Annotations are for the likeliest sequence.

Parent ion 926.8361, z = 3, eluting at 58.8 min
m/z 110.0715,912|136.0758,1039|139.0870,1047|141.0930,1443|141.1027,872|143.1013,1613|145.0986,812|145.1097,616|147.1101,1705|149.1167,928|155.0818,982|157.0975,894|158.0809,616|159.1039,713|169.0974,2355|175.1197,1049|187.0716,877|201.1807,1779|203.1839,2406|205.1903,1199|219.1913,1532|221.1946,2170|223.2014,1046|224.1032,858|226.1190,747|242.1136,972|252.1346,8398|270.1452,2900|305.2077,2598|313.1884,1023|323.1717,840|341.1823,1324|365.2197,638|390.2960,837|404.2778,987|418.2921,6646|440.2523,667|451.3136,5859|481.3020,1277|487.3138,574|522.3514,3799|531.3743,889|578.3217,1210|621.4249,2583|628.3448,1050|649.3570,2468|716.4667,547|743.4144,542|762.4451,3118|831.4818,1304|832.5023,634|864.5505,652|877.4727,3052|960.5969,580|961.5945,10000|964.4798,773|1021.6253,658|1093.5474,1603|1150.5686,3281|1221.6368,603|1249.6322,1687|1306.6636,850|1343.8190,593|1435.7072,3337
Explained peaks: 451.3136 y1, 522.3514 y2, 621.4249 y3, 864.5505 y6, 961.5945 y7, 481.3020 y7++, 1343.8190 y11, 418.2921 b1, 578.3217 b2, 649.3570 b3, 762.4451 b4, 877.4727 b5, 1093.5474 b7, 1150.5686 b8, 1249.6322 b9, 1306.6636 b10, 1435.7072 b11, 390.2960 a1, 1221.6368 a9, 141.1027 internal PA-CO, 155.0818 internal PG, 157.0975 internal GV, 169.0974 internal PA, 187.0716 internal EG, 224.1032 internal PGS-H2O, 242.1136 internal PGS, 252.1346 internal PAT-H2O, 270.1452 internal PAT, 341.1823 internal PGSV, 440.2523 internal PGSVV
Leading candidate: [+304.2054]-IC[+57.0215]AIN[+0.9840]SEGVGEPATIPGSVVAK[+304.2054]
Assignment confidence: 0.99
Chemical formula: C107[13C]14H204N30[15N]2O39S
Calculated monoisotopic mass: 2777.5095 Da
Precursor error: -8.3 ppm
Bond coverage: 15 of 21
Neutral mass: 2777.486 Da
Stretches of unproven order: S6-E7, P12-I15, G17-V19

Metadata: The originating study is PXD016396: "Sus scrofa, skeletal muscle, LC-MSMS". Sample from Sus scrofa domesticus. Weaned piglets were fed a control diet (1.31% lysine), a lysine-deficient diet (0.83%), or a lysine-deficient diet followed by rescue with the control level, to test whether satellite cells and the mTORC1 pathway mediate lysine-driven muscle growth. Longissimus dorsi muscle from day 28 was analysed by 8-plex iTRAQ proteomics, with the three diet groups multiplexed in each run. The sample: run type: fraction series; strain: Duroc x Landrace x Large White crossbred; material: longissimus dorsi skeletal muscle; multiplexed diets: control (1.31% lysine), lysine deficiency (0.83% lysine), lysine rescue, pooled reference; fraction: 14. For digestion, trypsin was used. Recorded with HCD fragmentation (instrument: Orbitrap Fusion).